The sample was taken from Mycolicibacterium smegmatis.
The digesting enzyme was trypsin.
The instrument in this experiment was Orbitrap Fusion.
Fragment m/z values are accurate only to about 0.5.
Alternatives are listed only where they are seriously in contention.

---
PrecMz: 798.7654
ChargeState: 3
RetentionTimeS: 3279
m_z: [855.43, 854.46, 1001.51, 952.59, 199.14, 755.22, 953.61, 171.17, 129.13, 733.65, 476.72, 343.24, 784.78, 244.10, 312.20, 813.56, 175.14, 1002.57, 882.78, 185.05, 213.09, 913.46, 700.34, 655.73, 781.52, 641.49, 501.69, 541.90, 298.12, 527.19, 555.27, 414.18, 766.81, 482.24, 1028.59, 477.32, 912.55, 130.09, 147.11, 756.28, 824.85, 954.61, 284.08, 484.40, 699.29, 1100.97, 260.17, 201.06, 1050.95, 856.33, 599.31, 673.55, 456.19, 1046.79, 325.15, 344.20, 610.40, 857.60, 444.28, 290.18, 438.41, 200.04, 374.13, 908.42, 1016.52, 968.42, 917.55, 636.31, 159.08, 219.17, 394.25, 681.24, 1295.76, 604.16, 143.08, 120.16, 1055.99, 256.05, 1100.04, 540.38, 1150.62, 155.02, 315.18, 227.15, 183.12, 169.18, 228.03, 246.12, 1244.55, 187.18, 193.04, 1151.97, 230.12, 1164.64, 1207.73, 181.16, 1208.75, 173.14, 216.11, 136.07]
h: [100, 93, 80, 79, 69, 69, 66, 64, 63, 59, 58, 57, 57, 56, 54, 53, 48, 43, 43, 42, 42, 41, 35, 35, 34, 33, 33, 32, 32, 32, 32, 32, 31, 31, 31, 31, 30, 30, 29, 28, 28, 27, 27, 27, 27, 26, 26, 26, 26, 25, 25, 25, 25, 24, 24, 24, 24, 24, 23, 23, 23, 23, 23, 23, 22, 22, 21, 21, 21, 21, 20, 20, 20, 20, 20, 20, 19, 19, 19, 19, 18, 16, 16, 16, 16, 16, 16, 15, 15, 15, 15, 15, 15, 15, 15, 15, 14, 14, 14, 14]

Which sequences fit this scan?
1. FAAGHAEAVFVSGPTPDVVAKPVK (confidence 99%)

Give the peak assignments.
y(8) at 855.43, b(9) at 854.46, b(10) at 1001.51, y(9) at 952.59, b(8) at 755.22, y(1)-H2O at 129.13, y(3) at 343.24, b(10) M+1 at 1002.57, y(6) at 641.49, b(6) at 555.27, y(1) at 147.11, b(8) M+1 at 756.28, b(2)-H2O at 201.06, y(8) M+1 at 856.33, a(5) at 456.19, b(3) at 290.18, b(2) at 219.17, F immonium at 120.16, y(11) at 1150.62, y(2) at 246.12, b(13) at 1244.55, y(12) at 1207.73, y(12) M+1 at 1208.75

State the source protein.
Xenobiotic compound monooxygenase, DszA family (MSMEI_1999, I7FA90), residues 235 to 258.

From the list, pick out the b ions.
b2, b3, b6, b8, b9, b10 and b13.

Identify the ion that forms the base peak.
At m/z 855.43 the ion is y(8), which denotes the last 8 residues (DVVAKPVK), charge 1+.